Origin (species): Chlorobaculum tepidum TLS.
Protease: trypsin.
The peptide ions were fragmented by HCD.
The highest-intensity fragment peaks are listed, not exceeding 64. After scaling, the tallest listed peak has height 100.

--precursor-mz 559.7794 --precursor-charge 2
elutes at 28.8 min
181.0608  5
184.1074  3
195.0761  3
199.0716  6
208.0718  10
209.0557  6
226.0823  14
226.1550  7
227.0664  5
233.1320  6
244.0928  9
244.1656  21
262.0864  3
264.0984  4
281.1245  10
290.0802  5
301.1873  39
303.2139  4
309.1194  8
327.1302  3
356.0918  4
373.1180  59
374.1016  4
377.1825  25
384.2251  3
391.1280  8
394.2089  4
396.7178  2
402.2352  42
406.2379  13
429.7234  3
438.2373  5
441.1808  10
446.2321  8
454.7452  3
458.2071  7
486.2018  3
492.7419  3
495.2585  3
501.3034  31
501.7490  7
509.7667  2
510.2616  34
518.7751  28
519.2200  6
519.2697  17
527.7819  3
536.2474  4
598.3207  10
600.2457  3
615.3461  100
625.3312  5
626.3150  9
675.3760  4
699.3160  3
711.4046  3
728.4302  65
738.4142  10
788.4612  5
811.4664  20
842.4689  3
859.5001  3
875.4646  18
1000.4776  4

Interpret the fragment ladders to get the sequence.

At charge 2+, a precursor m/z of 559.7794 gives a neutral mass of 1117.544 Da.

From the C-terminus, the y series, with water plus one proton (19.018) as its origin:
y2 244.1656: +225.1478 = tentatively K + P, order unknown
y3 301.1873: +57.0217 = G
y4 402.2352: +101.0479 = T
y5 501.3034: +99.0682 = V
y6 615.3461: +114.0427 = N
y7 728.4302: +113.0841 = L/I
y8 875.4646: +147.0344 = M(+15.99)
Delta (MH+ - last y): 243.09 = tentatively D + Q, or E + N, or G + W, order unknown

Reading from the N-terminal end, the b series starts at a proton (1.007):
b2 244.0928: +243.0855 = tentatively D + Q, or E + N, or G + W, order unknown
b3 391.1280: +147.0352 = M(+15.99)

Together the steps give [243.0855 Da]M[Oxidation]LNVTG[225.1478 Da], with each open stretch written as its mass. Each L may be isoleucine.

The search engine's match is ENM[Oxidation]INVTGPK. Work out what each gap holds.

The gap of 243.0855 is EN, calculated 243.086.
The gap of 225.1478 is PK, calculated 225.148.
Peptide mass: 1117.544 Da (calculated).

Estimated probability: 0.99
Ion assignments: y6 = 615.35 | y7 = 728.43 | b3-H2O = 373.12 | y4 = 402.24 | y3 = 301.19 | y5 = 501.30 | y2 = 244.17 | y8-CH4SO = 811.47 | y8 = 875.46 | b2-H2O = 226.08 | y8-CH4SO^2+ = 406.24 | y6-NH3 = 598.32 | b2 = 244.09 | b3 = 391.13 | y2-H2O = 226.16 | b2-NH3 = 227.07 | y8^2+ = 438.24 | b3-NH3 = 374.10 | b4-H2O = 486.20 | y8-NH3^2+ = 429.72 | internal NM[Oxidation] = 262.09 | y7-NH3 = 711.40 | b3-CH4SO = 327.13 | y4-H2O = 384.23 | y9^2+ = 495.26 | b6-H2O = 699.32 | b5-H2O = 600.25 | p-CH4SO^2+ = 527.78